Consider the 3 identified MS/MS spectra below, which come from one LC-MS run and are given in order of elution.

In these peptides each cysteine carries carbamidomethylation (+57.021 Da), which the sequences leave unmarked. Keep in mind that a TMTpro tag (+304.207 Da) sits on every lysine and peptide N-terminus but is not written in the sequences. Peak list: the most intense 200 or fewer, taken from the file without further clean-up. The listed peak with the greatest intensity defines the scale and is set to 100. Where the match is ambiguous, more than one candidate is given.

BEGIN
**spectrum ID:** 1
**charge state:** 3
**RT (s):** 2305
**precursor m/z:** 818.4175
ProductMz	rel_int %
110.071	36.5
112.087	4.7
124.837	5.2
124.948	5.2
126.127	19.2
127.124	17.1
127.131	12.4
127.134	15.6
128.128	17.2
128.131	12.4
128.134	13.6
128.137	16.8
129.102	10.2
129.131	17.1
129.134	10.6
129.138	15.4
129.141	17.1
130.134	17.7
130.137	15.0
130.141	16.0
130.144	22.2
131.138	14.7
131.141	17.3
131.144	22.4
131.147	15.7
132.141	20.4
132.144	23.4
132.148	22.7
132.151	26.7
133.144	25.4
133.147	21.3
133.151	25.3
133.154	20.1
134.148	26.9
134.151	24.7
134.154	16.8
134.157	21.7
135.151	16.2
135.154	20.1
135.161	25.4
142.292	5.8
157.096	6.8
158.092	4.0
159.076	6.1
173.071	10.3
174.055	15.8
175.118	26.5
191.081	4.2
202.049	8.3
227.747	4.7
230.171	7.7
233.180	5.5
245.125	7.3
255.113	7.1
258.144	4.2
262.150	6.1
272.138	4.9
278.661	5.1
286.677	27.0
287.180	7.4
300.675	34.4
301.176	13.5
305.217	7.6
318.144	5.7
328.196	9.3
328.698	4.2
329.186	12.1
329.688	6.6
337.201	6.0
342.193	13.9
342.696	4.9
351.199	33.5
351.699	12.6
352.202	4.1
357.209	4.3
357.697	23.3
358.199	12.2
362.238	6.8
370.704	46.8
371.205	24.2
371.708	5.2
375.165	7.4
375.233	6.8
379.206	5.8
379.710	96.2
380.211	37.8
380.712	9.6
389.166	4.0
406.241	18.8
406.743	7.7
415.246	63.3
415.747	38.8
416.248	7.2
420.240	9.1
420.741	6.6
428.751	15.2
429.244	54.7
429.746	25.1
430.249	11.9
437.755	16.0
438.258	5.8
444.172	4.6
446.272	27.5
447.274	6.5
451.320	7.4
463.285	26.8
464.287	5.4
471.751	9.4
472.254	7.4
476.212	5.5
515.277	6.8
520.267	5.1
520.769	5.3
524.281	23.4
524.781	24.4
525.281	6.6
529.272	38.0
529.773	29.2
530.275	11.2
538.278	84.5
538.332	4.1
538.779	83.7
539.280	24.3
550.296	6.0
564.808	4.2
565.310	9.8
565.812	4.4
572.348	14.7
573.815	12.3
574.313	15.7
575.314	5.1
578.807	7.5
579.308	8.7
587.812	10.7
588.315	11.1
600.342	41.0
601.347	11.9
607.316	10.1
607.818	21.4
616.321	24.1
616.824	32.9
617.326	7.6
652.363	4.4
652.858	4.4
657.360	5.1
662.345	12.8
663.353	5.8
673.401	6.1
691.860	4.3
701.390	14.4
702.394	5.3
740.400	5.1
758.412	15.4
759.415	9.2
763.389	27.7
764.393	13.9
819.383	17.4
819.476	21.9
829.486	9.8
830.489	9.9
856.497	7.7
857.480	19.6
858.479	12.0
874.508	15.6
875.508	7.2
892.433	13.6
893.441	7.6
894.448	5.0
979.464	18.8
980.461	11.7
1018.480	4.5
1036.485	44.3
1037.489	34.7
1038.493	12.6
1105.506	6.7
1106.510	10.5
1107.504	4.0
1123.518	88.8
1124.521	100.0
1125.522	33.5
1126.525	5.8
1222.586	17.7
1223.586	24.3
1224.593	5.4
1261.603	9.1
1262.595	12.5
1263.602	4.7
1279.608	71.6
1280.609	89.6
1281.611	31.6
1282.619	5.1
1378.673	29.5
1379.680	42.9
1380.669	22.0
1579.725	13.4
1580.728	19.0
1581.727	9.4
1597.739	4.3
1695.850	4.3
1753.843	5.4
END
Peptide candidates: {"GTHTGVW[Dioxidation]VGVSGSETSEALSR": "good, 90%"}
Chemical formula: C97[13C]7H166N28[15N]2O38
Backbone bonds with an ion: 19 of 20
Organism: Homo sapiens
Residues whose order the peaks leave open: S16-E17
Assigned peaks: 175.118: y1, 262.150: y2, 375.233: y3, 446.272: y4, 662.345: y6, 763.389: y7, 892.433: y8, 979.464: y9, 1036.485: y10, 1123.518: y11, 1222.586: y12, 1279.608: y13, 1378.673: y14, 362.238: b1, 463.285: b2, 600.342: b3, 300.675: b3 2+, 701.390: b4, 351.199: b4 2+, 758.412: b5, 379.710: b5 2+, 857.480: b6, 429.244: b6 2+, 538.278: b7 2+, 587.812: b8 2+, 616.321: b9 2+, 158.092: y1-NH3, 245.125: y2-NH3, 1018.480: y10-H2O, 1105.506: y11-H2O, 1106.510: y11-NH3, 1261.603: y13-H2O, 1262.595: y13-NH3, 1579.725: y15-NH3, 342.193: b4-H2O 2+, 740.400: b5-H2O, 370.704: b5-H2O 2+, 420.240: b6-H2O 2+, 529.272: b7-H2O 2+, 578.807: b8-H2O 2+, 607.316: b9-H2O 2+, 572.348: a3, 829.486: a6, 129.102: int(GV-CO), 157.096: int(GV), 159.076: int(TG), 258.144: int(TGV), 318.144: int(VW[Dioxidation]), 375.165: int(GVW[Dioxidation]), 389.166: int(TSEA), 476.212: int(TGVW[Dioxidation]), 110.071: immonium H, 112.087: immonium R-NH3, 126.127: reporter, 127.124: reporter, 127.131: reporter, 127.134: reporter, 128.128: reporter, 128.131: reporter, 128.134: reporter, 128.137: reporter, 129.131: reporter, 129.134: reporter, 129.138: reporter, 129.141: reporter, 130.134: reporter, 130.137: reporter, 130.141: reporter, 130.144: reporter, 131.138: reporter, 131.141: reporter, 131.144: reporter, 131.147: reporter, 132.141: reporter, 132.144: reporter, 132.148: reporter, 132.151: reporter, 133.144: reporter, 133.147: reporter, 133.151: reporter, 133.154: reporter, 134.148: reporter, 134.151: reporter, 134.154: reporter, 134.157: reporter, 135.151: reporter, 135.154: reporter, 135.161: reporter, 301.176: b3 2+ iso1, 342.696: b4-H2O 2+ iso1, 351.699: b4 2+ iso1, 352.202: b4 2+ iso2, 371.205: b5-H2O 2+ iso1, 371.708: b5-H2O 2+ iso2, 380.211: b5 2+ iso1, 380.712: b5 2+ iso2, 420.741: b6-H2O 2+ iso1, 429.746: b6 2+ iso1, 430.249: b6 2+ iso2, 447.274: y4 iso1, 464.287: b2 iso1, 529.773: b7-H2O 2+ iso1, 530.275: b7-H2O 2+ iso2, 538.779: b7 2+ iso1, 539.280: b7 2+ iso2, 579.308: b8-H2O 2+ iso1, 588.315: b8 2+ iso1, 601.347: b3 iso1, 616.824: b9 2+ iso1, 617.326: b9 2+ iso2, 663.353: y6 iso1, 702.394: b4 iso1, 759.415: b5 iso1, 764.393: y7 iso1, 830.489: a6 iso1, 858.479: b6 iso1, 893.441: y8 iso1, 894.448: y8 iso2, 980.461: y9 iso1, 1037.489: y10 iso1, 1038.493: y10 iso2, 1107.504: y11-NH3 iso1, 1124.521: y11 iso1, 1125.522: y11 iso2, 1126.525: y11 iso3, 1223.586: y12 iso1, 1224.593: y12 iso2, 1263.602: y13-NH3 iso1, 1280.609: y13 iso1, 1281.611: y13 iso2, 1282.619: y13 iso3, 1379.680: y14 iso1, 1580.728: y15-NH3 iso1, 1581.727: y15-NH3 iso2

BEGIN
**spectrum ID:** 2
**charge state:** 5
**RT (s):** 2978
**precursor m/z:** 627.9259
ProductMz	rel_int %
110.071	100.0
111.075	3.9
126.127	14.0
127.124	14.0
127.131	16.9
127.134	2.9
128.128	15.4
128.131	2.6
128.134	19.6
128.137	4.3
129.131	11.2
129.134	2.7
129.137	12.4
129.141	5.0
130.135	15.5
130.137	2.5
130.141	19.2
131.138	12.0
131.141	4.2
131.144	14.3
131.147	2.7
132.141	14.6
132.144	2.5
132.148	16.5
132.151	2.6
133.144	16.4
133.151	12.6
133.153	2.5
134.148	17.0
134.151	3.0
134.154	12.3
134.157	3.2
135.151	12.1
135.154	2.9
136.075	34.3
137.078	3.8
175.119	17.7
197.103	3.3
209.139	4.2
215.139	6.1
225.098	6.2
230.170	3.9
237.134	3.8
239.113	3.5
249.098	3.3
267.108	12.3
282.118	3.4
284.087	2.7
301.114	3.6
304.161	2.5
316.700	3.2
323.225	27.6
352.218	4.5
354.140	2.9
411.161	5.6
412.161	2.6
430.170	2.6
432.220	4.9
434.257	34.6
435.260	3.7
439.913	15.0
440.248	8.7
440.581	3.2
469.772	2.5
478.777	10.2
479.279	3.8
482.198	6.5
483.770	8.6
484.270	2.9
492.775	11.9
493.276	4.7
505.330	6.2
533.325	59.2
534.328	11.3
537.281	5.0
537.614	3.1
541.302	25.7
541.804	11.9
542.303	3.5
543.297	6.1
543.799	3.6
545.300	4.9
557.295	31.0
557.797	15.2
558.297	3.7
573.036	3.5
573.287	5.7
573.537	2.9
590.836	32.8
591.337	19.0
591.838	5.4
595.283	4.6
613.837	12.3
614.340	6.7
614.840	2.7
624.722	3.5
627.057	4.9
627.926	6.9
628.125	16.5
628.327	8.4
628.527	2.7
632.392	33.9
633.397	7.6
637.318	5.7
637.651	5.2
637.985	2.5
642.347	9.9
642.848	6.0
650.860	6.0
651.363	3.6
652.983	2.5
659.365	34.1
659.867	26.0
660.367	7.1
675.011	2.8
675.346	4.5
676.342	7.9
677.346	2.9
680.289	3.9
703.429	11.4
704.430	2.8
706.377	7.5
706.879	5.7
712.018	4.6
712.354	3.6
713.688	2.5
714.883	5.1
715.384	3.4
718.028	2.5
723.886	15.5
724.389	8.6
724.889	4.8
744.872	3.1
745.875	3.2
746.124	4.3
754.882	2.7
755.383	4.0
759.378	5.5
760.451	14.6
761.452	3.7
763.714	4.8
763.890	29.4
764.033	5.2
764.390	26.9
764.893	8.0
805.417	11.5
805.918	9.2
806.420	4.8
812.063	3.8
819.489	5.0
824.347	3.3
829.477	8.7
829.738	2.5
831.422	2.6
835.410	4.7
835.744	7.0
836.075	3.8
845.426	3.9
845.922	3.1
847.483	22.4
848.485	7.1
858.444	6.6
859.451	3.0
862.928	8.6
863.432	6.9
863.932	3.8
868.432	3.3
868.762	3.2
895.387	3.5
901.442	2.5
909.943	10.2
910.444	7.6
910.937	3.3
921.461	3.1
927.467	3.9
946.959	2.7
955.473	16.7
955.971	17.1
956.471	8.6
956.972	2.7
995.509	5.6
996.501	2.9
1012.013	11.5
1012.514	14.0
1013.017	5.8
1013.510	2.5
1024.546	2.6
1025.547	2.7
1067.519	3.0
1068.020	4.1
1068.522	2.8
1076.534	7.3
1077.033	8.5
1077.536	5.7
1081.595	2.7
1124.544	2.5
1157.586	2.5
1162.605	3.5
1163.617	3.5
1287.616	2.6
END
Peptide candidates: {"EVVAGSHELGQDYEHVTMLQERFR picked at isotope +1": "good, 90%"}
Chemical formula: C130[13C]7H213N37[15N]2O43S
Backbone bonds with an ion: 15 of 23
Organism: Homo sapiens
Residues whose order the peaks leave open: H15-F23
Assigned peaks: 175.119: y1, 434.257: b1, 533.325: b2, 632.392: b3, 703.429: b4, 760.451: b5, 847.483: b6, 492.775: b7 2+, 557.295: b8 2+, 613.837: b9 2+, 642.347: b10 2+, 706.377: b11 2+, 763.890: b12 2+, 845.426: b13 2+, 909.943: b14 2+, 1162.605: y9-NH3, 829.477: b6-H2O, 483.770: b7-H2O 2+, 754.882: b12-H2O 2+, 755.383: b12-NH3 2+, 505.330: a2, 819.489: a6, 197.103: int(SH-CO), 209.139: int(HV-CO), 225.098: int(SH), 237.134: int(HV), 239.113: int(HE-CO), 249.098: int(HE-H2O), 267.108: int(HE), 282.118: int(GSH), 301.114: int(GQD), 354.140: int(SHE), 411.161: int(GSHE), 412.161: int(YEH-H2O), 430.170: int(YEH), 110.071: immonium H, 136.075: immonium Y, 126.127: reporter, 127.124: reporter, 127.131: reporter, 127.134: reporter, 128.128: reporter, 128.131: reporter, 128.134: reporter, 128.137: reporter, 129.131: reporter, 129.134: reporter, 129.137: reporter, 129.141: reporter, 130.135: reporter, 130.137: reporter, 130.141: reporter, 131.138: reporter, 131.141: reporter, 131.144: reporter, 131.147: reporter, 132.141: reporter, 132.144: reporter, 132.148: reporter, 132.151: reporter, 133.144: reporter, 133.151: reporter, 133.153: reporter, 134.148: reporter, 134.151: reporter, 134.154: reporter, 134.157: reporter, 135.151: reporter, 135.154: reporter, 111.075: immonium H iso1, 137.078: immonium Y iso1, 435.260: b1 iso1, 484.270: b7-H2O 2+ iso1, 493.276: b7 2+ iso1, 534.328: b2 iso1, 557.797: b8 2+ iso1, 558.297: b8 2+ iso2, 614.340: b9 2+ iso1, 614.840: b9 2+ iso2, 633.397: b3 iso1, 642.848: b10 2+ iso1, 704.430: b4 iso1, 706.879: b11 2+ iso1, 761.452: b5 iso1, 764.390: b12 2+ iso1, 764.893: b12 2+ iso2, 845.922: b13 2+ iso1, 848.485: b6 iso1, 910.444: b14 2+ iso1, 1163.617: y9-NH3 iso1

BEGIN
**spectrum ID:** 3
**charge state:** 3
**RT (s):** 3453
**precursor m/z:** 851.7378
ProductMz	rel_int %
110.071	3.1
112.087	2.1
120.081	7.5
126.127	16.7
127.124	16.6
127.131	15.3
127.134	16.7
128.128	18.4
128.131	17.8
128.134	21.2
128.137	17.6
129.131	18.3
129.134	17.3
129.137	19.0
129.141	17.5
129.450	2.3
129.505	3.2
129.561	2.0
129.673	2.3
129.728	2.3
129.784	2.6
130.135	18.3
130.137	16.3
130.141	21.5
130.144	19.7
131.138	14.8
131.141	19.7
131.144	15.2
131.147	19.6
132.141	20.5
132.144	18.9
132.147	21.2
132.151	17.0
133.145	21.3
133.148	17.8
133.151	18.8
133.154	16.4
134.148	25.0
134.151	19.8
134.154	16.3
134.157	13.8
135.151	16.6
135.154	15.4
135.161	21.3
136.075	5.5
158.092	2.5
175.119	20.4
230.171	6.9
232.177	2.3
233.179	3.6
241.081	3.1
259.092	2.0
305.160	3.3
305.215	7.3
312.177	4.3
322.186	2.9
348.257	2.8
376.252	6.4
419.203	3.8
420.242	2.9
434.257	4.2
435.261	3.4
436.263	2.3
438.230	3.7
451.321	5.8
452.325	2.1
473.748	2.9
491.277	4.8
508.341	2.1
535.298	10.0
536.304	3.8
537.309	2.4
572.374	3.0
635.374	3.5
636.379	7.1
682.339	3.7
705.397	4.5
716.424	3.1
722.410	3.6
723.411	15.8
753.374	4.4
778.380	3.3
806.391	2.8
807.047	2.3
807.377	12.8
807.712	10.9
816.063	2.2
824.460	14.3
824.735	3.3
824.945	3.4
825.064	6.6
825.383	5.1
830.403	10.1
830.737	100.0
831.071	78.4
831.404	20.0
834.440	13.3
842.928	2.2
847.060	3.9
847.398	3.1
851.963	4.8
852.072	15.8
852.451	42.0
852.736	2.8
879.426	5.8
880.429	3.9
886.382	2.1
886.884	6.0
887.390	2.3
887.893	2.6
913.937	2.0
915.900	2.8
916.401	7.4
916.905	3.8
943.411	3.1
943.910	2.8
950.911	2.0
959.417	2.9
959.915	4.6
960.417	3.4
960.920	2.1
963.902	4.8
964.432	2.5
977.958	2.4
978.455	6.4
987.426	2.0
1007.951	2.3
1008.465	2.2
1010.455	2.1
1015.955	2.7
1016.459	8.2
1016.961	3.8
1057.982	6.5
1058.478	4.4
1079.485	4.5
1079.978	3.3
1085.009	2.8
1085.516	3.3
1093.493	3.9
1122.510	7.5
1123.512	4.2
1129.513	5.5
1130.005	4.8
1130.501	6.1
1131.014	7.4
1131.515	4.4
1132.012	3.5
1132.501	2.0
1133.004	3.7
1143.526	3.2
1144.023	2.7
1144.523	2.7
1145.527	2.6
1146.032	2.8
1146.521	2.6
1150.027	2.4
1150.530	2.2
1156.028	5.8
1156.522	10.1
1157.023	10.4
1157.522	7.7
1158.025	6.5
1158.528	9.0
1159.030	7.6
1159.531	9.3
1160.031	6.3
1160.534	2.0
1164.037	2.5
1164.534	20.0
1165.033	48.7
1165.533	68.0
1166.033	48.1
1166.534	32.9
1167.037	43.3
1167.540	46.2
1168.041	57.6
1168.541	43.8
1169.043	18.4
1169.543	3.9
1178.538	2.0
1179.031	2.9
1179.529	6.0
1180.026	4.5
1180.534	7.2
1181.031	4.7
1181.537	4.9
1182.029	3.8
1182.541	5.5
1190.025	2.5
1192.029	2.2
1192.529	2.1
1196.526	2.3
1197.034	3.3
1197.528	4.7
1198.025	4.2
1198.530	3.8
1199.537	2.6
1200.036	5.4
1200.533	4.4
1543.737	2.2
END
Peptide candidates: {"AM[Oxidation]LSGPGQFAENETNEVNFR plus a sodium ion in place of a proton (+21.982 Da), site not determined": "good, 90%"}
Organism: Homo sapiens
Assigned peaks: 175.119: y1, 322.186: y2, 535.298: y4, 778.380: y6, 879.426: y7, 1008.465: y8, 1122.510: y9, 915.900: y16 2+, 959.417: y17 2+, 1015.955: y18 2+, 376.252: b1, 723.411: b4, 158.092: y1-NH3, 305.160: y2-NH3, 419.203: y3-NH3, 950.911: y17-NH3 2+, 572.374: b3-CH4SO, 705.397: b4-H2O, 716.424: b5-CH4SO, 348.257: a1, 830.403: precursor-CH4SO 3+, 112.087: immonium R-NH3, 120.081: immonium F, 305.215: intact tag, 126.127: reporter, 127.124: reporter, 127.131: reporter, 127.134: reporter, 128.128: reporter, 128.131: reporter, 128.134: reporter, 128.137: reporter, 129.131: reporter, 129.134: reporter, 129.137: reporter, 129.141: reporter, 130.135: reporter, 130.137: reporter, 130.141: reporter, 130.144: reporter, 131.138: reporter, 131.141: reporter, 131.144: reporter, 131.147: reporter, 132.141: reporter, 132.144: reporter, 132.147: reporter, 132.151: reporter, 133.145: reporter, 133.148: reporter, 133.151: reporter, 133.154: reporter, 134.148: reporter, 134.151: reporter, 134.154: reporter, 134.157: reporter, 135.151: reporter, 135.154: reporter, 135.161: reporter, 536.304: y4 iso1, 537.309: y4 iso2, 880.429: y7 iso1, 959.915: y17 2+ iso1, 960.417: y17 2+ iso2, 960.920: y17 2+ iso3, 1123.512: y9 iso1

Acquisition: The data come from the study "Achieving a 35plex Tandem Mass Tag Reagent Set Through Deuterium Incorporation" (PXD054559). organism=Homo sapiens. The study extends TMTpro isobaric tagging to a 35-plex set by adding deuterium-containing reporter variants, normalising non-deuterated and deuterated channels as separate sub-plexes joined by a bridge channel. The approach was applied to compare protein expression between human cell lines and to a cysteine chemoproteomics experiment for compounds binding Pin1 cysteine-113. Proteolytic enzyme: trypsin. Spectra were acquired by HCD fragmentation.